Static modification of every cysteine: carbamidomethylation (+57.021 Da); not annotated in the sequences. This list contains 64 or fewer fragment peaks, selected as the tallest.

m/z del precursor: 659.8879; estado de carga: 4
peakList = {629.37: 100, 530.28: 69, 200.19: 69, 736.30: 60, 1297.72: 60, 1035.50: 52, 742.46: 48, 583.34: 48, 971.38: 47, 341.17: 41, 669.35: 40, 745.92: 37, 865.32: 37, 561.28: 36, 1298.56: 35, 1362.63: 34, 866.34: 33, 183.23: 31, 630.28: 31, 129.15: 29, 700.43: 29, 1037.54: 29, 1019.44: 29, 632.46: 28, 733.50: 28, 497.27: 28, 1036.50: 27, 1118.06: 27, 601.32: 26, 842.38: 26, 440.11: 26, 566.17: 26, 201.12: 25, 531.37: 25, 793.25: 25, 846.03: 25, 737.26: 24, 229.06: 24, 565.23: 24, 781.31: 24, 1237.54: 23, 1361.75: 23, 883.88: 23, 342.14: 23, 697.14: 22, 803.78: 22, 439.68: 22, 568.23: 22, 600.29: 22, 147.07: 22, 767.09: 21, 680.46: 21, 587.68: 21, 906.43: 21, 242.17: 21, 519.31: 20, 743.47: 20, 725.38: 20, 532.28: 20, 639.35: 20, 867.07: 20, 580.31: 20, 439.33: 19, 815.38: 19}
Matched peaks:
| m/z | ion |
|---|---|
| 530.28 | y4 |
| 629.37 | y5 +V |
| 742.46 | y6 +L |
| 1361.75 | y11 |
| 745.92 | y12(2+) +K |
| 497.27 | y12(3+) |
| 971.38 | y16(2+) |
| 767.09 | y19(3+) +PM(+15.99)I |
| 583.34 | b5 |
| 906.43 | b8 +IPI |
| 736.30 | b13(2+) |
| 725.38 | y6-17 |
| 183.23 | a2 |
| 531.37 | y4 13C |
| 630.28 | y5 13C |
| 743.47 | y6 13C |
Best match: IPKPM(+15.99)IPILQKPVM(+15.99)EFLVELLR
Probability correct: 99%
Modified residues: oxidation on M5 and oxidation on M14 | Theoretical neutral mass: 2635.5209 Da | Precursor error: +0.6 ppm | Share of listed intensity explained: 32% | Bond coverage: 10 of 21 | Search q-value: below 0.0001 | Protein match: UTP--glucose-1-phosphate uridylyltransferase (cugP, Q116R9) | Location: 21-42 | Protein's organism: Trichodesmium erythraeum

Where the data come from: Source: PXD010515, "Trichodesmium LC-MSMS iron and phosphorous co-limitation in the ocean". Derived from Trichodesmium erythraeum IMS101. Conditions of this sample: strain: IMS101. Cleavage enzyme: trypsin. The instrument used was Orbitrap Fusion. The fragment scans are low resolution (about ±0.5 m/z).